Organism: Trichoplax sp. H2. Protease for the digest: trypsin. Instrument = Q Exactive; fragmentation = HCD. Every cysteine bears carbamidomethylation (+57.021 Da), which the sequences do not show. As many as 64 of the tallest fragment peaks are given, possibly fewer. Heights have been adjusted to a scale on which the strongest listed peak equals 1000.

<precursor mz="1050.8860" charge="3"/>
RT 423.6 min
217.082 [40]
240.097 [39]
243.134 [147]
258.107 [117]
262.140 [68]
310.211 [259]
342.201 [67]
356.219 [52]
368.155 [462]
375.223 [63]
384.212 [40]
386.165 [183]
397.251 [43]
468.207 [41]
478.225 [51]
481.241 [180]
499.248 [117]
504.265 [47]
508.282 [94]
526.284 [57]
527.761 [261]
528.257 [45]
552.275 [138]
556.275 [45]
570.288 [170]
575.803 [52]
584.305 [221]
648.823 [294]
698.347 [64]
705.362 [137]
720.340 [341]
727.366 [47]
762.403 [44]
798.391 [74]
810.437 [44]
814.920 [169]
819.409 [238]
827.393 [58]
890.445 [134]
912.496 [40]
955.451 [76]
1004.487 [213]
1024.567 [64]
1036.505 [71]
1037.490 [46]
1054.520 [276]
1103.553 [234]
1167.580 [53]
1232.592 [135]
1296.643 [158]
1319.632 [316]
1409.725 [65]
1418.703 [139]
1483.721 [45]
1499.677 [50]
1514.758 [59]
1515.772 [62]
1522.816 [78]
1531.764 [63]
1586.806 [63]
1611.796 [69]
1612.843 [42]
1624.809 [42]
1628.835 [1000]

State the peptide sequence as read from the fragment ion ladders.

For the precursor at m/z 1050.8860 in charge state 3+, the neutral mass is 3149.636 Da.

The y ladder begins at 19.018 (water plus a proton) and is read from the C-terminus:
y2 262.140: +243.122 = maybe D + K, or R + S; order not shown
y3 375.223: +113.083 = L/I
y4 504.265: +129.042 = E
y6 720.340: +216.075 = maybe D + T, or E + S; order not shown
y7 819.409: +99.069 = V
y8 890.445: +71.036 = A
y9 1004.487: +114.042 = N
y10 1103.553: +99.066 = V
y11 1232.592: +129.039 = E
y12 1319.632: +87.040 = S
y13 1418.703: +99.071 = V
y15 1628.835: +210.132 = maybe L/I + P; order not shown
What remains between the final y ion and the whole peptide (MH+)? 1521.81 = an open gap

b series, N-terminal end first, starting from the mass of a proton (1.007):
b2 258.107: +257.100 = maybe A + W, or C(+57.02) + P, or E + Q; order not shown
b3 386.165: +128.058 = Q
b4 499.248: +113.083 = L/I
b5 570.288: +71.040 = A
b6 698.347: +128.059 = Q
b7 827.393: +129.046 = E
b8 955.451: +128.058 = Q
b9 1054.520: +99.069 = V
b11 1296.643: +242.123 = maybe E + L/I, or K + N; order not shown
b12 1409.725: +113.082 = L/I
b13 1522.816: +113.091 = L/I

Reading, N- to C-terminus: <257.100>QLAQEQV<242.123>LL<210.132>VSEVNAV<216.075>EL<243.122> (unresolved stretches are given as masses). Each L may be isoleucine.

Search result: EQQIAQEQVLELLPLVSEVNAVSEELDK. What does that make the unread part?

257.100: EQ, 257.101 by calculation
242.123: LE, 242.127 by calculation
210.132: PL, 210.137 by calculation
216.075: SE, 216.075 by calculation
243.122: DK, 243.122 by calculation
The peptide's calculated mass is 3149.634 Da.

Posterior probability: 99%
Interpreted peaks: 262.140 -> y2, 375.223 -> y3, 504.265 -> y4, 720.340 -> y6, 819.409 -> y7, 890.445 -> y8, 1004.487 -> y9, 1103.553 -> y10, 552.275 -> y10++, 1232.592 -> y11, 1319.632 -> y12, 1418.703 -> y13, 1531.764 -> y14, 1628.835 -> y15, 814.920 -> y15++, 258.107 -> b2, 386.165 -> b3, 499.248 -> b4, 570.288 -> b5, 698.347 -> b6, 827.393 -> b7, 955.451 -> b8, 1054.520 -> b9, 1296.643 -> b11, 1409.725 -> b12, 1522.816 -> b13, 1514.758 -> y14-NH3, 1611.796 -> y15-NH3, 240.097 -> b2-H2O, 368.155 -> b3-H2O, 481.241 -> b4-H2O, 1036.505 -> b9-H2O, 1037.490 -> b9-NH3, 217.082 -> internal SE, 243.134 -> internal LE, 310.211 -> internal PLV, 342.201 -> internal VLE, 356.219 -> internal LEL, 526.284 -> internal PLVSE, 1515.772 -> y14-NH3 isotope